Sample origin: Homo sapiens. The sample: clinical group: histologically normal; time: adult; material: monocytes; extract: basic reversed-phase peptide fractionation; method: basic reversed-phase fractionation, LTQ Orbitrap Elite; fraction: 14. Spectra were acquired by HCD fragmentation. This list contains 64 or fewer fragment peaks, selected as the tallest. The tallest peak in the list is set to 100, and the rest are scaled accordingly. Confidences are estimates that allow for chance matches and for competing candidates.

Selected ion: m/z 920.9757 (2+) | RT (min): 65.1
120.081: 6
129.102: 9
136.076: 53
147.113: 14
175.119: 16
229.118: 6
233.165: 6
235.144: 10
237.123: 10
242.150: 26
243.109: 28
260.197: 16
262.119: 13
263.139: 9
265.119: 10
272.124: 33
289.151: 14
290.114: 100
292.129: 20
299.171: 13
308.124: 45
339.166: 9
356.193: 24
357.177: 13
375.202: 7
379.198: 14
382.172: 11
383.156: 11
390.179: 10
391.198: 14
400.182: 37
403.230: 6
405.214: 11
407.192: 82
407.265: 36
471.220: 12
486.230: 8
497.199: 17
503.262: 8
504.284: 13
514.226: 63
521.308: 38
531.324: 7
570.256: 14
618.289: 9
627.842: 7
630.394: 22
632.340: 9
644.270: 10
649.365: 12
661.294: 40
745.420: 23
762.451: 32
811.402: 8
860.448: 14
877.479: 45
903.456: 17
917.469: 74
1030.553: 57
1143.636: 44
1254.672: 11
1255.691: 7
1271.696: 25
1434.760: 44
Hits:
1) (+43.01)-TYVYQLIGDDVKVER (very strong, 99%)
Chemical formula: C82H129N21O27 | Theoretical neutral mass: 1839.9367 Da | Share of listed intensity explained: 54% | Bonds covered: 12 of 14 | Source protein: Vacuolar protein sorting-associated protein 29 (VPS29, Q9UBQ0) | Taxon: Homo sapiens | Measured neutral mass: 1839.937 Da
Peak identities:
175.119 → y1
403.230 → y3
531.324 → y4
630.394 → y5
745.420 → y6
860.448 → y7
917.469 → y8
1030.553 → y9
1143.636 → y10
1271.696 → y11
1434.760 → y12
308.124 → b2
407.192 → b3
570.256 → b4
811.402 → b6
1254.672 → y11-NH3
627.842 → y11-NH3^2+
290.114 → b2-H2O
379.198 → a3
229.118 → int(VE)
235.144 → int(YV-CO)
242.150 → int(QL)
263.139 → int(YV)
292.129 → int(YQ)
391.198 → int(VYQ)
405.214 → int(YQL)
504.284 → int(VYQL)
136.076 → Y immonium